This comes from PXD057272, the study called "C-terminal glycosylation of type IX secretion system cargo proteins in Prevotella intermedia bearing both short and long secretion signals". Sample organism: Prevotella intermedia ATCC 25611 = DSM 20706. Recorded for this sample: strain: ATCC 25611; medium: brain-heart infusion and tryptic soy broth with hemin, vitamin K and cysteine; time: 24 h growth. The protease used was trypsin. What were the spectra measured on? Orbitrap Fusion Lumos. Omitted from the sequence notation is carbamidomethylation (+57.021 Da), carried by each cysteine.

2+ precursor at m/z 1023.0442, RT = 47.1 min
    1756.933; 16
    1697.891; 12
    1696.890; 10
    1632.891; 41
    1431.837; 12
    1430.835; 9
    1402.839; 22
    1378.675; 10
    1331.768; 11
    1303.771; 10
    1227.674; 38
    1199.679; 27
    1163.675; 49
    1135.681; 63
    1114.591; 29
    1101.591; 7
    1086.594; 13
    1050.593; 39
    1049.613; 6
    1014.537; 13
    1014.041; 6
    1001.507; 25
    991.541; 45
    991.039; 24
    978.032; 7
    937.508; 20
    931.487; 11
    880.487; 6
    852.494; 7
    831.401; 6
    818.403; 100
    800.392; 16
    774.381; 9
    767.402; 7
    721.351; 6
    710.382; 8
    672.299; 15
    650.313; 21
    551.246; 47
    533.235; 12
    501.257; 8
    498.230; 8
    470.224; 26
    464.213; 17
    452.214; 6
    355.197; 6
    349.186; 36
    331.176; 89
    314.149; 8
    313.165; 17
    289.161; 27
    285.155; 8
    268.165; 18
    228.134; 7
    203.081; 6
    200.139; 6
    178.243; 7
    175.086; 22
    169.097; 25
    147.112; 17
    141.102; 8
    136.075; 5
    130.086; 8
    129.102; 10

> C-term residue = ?
Lysine, symbol K.

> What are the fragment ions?
147.112 = y1 | 349.186 = y2 | 464.213 = y3 | 551.246 = y4 | 650.313 = y5 | 721.351 = y6 | 818.403 = y7 | 931.487 = y8 | 1101.591 = y10 | 774.381 = b6 | 831.401 = b7 | 1001.507 = b9 | 501.257 = b9^2 | 1114.591 = b10 | 1227.674 = b11 | 1696.890 = b16 | 129.102 = y1-18 | 130.086 = y1-17 | 331.176 = y2-18 | 533.235 = y4-18 | 800.392 = y7-18 | 498.230 = b4-64 | 710.382 = b6-64 | 767.402 = b7-64 | 880.487 = b8-64 | 937.508 = b9-64 | 1050.593 = b10-64 | 1163.675 = b11-64 | 1331.768 = b13-64 | 1430.835 = b14-64 | 1632.891 = b16-64 | 1086.594 = a10 | 1199.679 = a11 | 991.039 = prec-64^2 | 1014.041 = prec-18^2 | 228.134 = int. GLG | 268.165 = int. PAV | 355.197 = int. PAVS | 470.224 = int. PAVSD | 672.299 = int. PAVSDW[Oxidation] | 991.541 = prec-64^2 isotope | 1014.537 = prec-18^2 isotope | 1431.837 = b14-64 isotope | 1697.891 = b16 isotope

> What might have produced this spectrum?
M[Oxidation]REEIVGLGIIPAVSDW[Oxidation]K (prob. 90%)

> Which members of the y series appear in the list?
y1, y2, y3, y4, y5, y6, y7, y8 and y10.

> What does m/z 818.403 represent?
That peak, m/z 818.403, is y7: the last 7 residues (PAVSDWK), charge 1+.

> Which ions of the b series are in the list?
b6, b7, b9, b10, b11 and b16.

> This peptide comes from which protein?
Malate dehydrogenase (CTM46_00635, A0A0H5B2W5), residues 307 to 324.